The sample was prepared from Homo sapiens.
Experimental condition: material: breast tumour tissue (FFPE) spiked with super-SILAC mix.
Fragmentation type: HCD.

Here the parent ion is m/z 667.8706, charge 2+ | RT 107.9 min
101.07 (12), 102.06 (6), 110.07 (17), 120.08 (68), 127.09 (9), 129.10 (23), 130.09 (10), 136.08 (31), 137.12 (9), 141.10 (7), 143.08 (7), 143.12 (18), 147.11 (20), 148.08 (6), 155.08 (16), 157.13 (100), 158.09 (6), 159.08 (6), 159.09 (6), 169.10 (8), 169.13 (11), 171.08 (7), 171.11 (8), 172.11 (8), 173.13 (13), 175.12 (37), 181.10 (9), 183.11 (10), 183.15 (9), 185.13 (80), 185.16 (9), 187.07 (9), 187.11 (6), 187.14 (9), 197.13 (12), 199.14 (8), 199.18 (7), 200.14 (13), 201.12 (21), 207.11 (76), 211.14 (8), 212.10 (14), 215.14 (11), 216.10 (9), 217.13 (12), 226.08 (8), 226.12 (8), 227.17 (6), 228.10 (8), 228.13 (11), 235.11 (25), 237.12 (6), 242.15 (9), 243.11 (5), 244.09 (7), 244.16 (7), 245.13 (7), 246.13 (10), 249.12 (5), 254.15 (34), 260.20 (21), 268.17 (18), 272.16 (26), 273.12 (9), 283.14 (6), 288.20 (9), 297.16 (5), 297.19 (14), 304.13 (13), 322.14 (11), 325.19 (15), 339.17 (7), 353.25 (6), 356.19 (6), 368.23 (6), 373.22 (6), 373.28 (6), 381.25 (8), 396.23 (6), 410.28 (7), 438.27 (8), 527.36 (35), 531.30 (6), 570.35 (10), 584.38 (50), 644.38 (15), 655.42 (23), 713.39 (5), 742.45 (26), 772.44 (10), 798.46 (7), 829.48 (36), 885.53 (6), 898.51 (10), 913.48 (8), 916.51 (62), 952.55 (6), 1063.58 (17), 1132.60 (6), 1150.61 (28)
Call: ALSFSSSAGPGLLK
Est. probability: 99%
Monoisotopic mass: 1333.7242 Da
Precursor error: +1.9 ppm
Intensity explained: 64%
Bonds covered: 10 of 13
Protein: Keratin, type II cytoskeletal 7 (KRT7, P08729)
Protein positions: 440-453
Order not shown by the fragments: A1-L2, S7-A8, P10-G11
Peak assignments:
ion	m/z
a2	157.13
b2	185.13
int SF-CO	207.11
immonium F	120.08
y10	916.51
y6	584.38
y9	829.48
y5	527.36
b3-H2O	254.15
y12	1150.61
y8	742.45
b3	272.16
int SF	235.11
y1-H2O	129.10
int LS	201.12
y2	260.20
y1	147.11
int PGL	268.17
int GL-CO	143.12
y11	1063.58
int GP	155.08
int GPGL	325.19
int GPG	212.10
int LS-CO	173.13
int SFS-H2O	304.13
int SFS	322.14
y1-NH3	130.09
int LS-H2O	183.11
y10-H2O	898.51
int GP-CO	127.09
int SAG	216.10
int AGP	226.12
int GL	171.11
int PGLL	381.25
int LL-CO	199.18
a3	244.16
int SA	159.08
int LL	227.17
y3	373.28
y12-H2O	1132.60
int AGPG	283.14